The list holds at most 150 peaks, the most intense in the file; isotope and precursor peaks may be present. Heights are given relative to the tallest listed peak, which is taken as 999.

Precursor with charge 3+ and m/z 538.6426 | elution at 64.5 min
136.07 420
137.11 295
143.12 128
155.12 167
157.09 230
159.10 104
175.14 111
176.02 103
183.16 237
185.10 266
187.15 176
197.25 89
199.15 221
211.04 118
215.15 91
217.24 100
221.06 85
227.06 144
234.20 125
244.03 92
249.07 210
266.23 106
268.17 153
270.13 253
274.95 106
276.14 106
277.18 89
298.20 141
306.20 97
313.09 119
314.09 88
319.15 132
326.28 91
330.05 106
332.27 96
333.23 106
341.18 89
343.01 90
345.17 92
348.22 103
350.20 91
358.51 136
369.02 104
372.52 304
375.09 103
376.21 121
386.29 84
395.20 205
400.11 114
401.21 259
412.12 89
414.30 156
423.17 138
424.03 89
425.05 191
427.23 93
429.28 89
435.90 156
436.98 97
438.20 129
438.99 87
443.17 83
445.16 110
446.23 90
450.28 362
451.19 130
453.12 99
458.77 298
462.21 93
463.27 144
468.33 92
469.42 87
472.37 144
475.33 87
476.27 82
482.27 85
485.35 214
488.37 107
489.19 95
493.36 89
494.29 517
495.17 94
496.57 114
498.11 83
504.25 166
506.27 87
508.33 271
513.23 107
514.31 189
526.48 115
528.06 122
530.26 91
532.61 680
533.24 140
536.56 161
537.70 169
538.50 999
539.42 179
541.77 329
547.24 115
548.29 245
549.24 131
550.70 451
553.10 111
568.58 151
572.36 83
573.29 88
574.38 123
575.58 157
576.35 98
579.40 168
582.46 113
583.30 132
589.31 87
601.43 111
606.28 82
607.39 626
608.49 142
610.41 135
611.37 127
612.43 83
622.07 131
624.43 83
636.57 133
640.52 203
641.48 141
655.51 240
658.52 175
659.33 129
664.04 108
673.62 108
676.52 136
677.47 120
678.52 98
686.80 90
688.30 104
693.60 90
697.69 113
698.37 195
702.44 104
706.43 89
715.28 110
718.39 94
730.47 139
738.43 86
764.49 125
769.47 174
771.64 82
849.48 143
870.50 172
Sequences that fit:
  R(+10)LDLVHTAALMLDK(+8) (confidence 99%)
Organism: Homo sapiens | Precursor neutral mass: 1612.906 Da
Marked peaks:
y1 155.12
y2 270.13
y4 514.31
y6 698.37
y7 769.47
y8 870.50
y8^2 435.90
y9^2 504.25
b3 395.20
b4 508.33
b5 607.39
b8^2 458.77
b9^2 494.29
b10^2 550.70
b13^2 730.47
precursor-18^3 532.61
b5 iso1 608.49

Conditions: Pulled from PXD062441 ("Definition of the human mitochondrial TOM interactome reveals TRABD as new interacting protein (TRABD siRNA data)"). The biological source of the sample is Homo sapiens. Sample conditions: strain: HEK293 Flp-In T-REx; material: whole cell lysate; medium: SILAC DMEM high glucose with 10% dialyzed FBS; time: 72 h after siRNA transfection; silac mix: TRABD siRNA versus non-targeting siRNA. The proteins had been digested by trypsin. MS instrument: Orbitrap Ascend | fragmentation: HCD. Fragment m/z values are accurate only to about 0.5.